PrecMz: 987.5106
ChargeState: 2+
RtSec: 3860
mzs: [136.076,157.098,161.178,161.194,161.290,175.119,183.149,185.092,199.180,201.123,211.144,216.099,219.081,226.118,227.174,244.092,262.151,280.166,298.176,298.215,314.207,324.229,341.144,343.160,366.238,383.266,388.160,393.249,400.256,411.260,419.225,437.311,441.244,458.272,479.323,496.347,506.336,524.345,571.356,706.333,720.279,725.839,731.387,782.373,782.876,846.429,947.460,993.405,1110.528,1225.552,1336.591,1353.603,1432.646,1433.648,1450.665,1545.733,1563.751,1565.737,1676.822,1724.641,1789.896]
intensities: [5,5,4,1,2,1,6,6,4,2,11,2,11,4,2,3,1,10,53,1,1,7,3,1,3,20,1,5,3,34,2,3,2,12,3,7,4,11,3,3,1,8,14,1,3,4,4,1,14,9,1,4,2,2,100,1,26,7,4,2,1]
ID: SPLILPQDYTDC[Carbamidomethyl]LPVSR (high)
Mods: carbamidomethylation on C12; Precursor error: +7.0 ppm; Protein's organism: Drosophila melanogaster; Order not shown by the fragments: S1-P2, T10-D11, P14-V15
Ion assignments:
1450.665  y12
298.176  b3
411.260  b4
1563.751  y13
383.266  a4
731.387  y6
1110.528  y9
458.272  y4
211.144  internal-PL
524.345  b5
280.166  b3-H2O
1225.552  y10
725.839  y12²⁺
324.229  internal-PLI
496.347  a5
185.092  b2
183.149  internal-PL-CO
157.098  a2
393.249  b4-H2O
136.076  imm(Y)
947.460  y8
506.336  b5-H2O
199.180  internal-LI-CO
1353.603  y11
226.118  internal-PQ
1676.822  y14
341.144  internal-PQD
244.092  internal-QD
437.311  internal-PLIL
571.356  y5
1433.648  y12-NH3
441.244  y4-NH3
1432.646  y12-H2O
227.174  internal-LI
216.099  internal-QD-CO
1336.591  y11-NH3
1545.733  y13-H2O
720.279  internal-PQDYTD
262.151  y2
782.373  y13²⁺
175.119  y1

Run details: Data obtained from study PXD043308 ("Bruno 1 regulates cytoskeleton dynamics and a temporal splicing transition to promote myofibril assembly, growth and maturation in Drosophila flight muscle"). Sample source (organism): Drosophila melanogaster. Conditions of this sample: material: flight muscle. The sample was digested using trypsin. Instrument: Q Exactive HF, HCD.